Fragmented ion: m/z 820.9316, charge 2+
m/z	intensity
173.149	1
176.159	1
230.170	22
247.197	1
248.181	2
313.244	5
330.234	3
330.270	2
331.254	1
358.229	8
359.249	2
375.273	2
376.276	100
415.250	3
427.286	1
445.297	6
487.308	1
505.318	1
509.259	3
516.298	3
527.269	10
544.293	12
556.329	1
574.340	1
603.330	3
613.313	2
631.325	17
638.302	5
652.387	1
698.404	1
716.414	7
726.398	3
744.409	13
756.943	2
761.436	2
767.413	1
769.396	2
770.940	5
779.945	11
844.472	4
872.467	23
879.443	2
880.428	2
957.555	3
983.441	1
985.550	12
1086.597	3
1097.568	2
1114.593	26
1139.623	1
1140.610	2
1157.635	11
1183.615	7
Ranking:
- [TMT6plex]-QGESIQLEC[Trioxidation]K[TMT6plex]	good
Mass error: -0.4 ppm | Intensity explained: 80% | Backbone bonds with an ion: 9 of 9 | Protein match: Titin (Ttn, A2ASS6) | Taxon: Mus musculus | Residues the ladder does not order: none
Assigned peaks: 376.276 = y1, 1114.593 = b8, 872.467 = b6, 230.170 = cleaved tag, 631.325 = b4, 744.409 = b5, 544.293 = b3, 985.550 = b7, 527.269 = y2, 358.229 = b1, 716.414 = a5, 638.302 = y3-H2O, 844.472 = a6, 1086.597 = a8, 516.298 = a3, 415.250 = b2, 603.330 = a4, 726.398 = b5-H2O, 330.234 = a1, 509.259 = y2-H2O, 957.555 = a7, 1097.568 = y7, 879.443 = y5-H2O, 880.428 = y5-NH3, 359.249 = y1-NH3, 769.396 = y4, 613.313 = b4-H2O

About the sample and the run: Sampled organism(s): Mus musculus. Conditions of this sample: strain: C57BL/6J; material: quadriceps muscle; extract: TiO2 phosphopeptide enrichment (acetyl-lysine flow-through); sex: male; mixed groups: young, aged, aged + Corylin, pooled reference. Proteolysis was carried out with trypsin. Measurements were performed with Orbitrap Fusion Lumos as the instrument.